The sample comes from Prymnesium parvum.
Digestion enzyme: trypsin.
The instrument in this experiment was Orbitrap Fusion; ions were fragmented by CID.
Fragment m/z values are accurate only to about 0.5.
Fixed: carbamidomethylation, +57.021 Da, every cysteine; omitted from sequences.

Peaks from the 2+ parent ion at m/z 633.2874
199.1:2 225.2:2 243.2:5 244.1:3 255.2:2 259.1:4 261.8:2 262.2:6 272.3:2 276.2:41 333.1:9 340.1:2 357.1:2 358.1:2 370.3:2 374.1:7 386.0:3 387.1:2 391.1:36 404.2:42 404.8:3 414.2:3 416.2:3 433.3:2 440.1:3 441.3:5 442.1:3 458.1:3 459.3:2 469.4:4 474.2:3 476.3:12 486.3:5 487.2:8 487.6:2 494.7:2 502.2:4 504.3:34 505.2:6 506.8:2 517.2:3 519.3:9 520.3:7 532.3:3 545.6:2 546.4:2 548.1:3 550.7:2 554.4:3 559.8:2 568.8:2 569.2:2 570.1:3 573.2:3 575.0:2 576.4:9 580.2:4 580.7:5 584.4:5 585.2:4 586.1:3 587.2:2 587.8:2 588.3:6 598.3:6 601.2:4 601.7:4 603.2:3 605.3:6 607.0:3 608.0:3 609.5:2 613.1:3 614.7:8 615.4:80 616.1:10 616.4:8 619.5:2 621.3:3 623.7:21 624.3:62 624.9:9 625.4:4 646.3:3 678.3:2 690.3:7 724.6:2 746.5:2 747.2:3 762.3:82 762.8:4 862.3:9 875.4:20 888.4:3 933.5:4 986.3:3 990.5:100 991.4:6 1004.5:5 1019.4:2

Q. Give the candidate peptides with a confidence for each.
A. FQDIEGGDAASR, probability 0.99

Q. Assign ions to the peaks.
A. b2-NH3 259.1, y2 262.2, b2 276.2, y3 333.1, b3-NH3 374.1, b3 391.1, y4 404.2, a4 476.3, b4-H2O 486.3, b4-NH3 487.2, y5-NH3 502.2, b4 504.3, b4 iso1 505.2, y5 519.3, y6 576.4, a5 605.3, p-H2O^2+ 624.3, b6 690.3, y8 762.3, b8 862.3, y9 875.4, y10 990.5, y10 iso1 991.4, b10 1004.5